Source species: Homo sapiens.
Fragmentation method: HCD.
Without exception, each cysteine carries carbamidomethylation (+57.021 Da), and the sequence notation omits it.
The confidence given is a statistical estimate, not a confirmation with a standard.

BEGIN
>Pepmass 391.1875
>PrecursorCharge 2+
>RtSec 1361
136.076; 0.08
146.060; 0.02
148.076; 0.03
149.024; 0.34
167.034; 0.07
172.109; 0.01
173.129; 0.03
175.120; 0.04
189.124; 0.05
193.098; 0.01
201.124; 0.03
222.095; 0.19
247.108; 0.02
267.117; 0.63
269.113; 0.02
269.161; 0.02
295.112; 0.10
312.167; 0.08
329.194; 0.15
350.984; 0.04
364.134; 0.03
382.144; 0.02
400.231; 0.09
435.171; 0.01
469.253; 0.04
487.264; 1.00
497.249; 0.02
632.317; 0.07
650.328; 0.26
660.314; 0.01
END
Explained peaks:
ion	m/z
immonium Y	136.076
y(1)	175.120
a(2)	267.117
b(2)	295.112
y(3)-NH3	312.167
y(3)	329.194
b(3)-H2O	364.134
b(3)	382.144
y(4)	400.231
b(4)-H2O	435.171
y(5)-H2O	469.253
y(5)	487.264
y(6)-H2O	632.317
y(6)	650.328
Potential peptides:
1. MYSAPGR, confident, 99%
Modified residues: none | Elemental formula: C33H52N10O10S | Calculated monoisotopic mass: 780.3589 Da | Error: +2.0 ppm | Bonds covered: 5 of 6 | Protein match: Proteasome subunit beta type-1 (PSMB1, P20618) | Position in protein: 7-13 | Measured neutral mass: 780.360 Da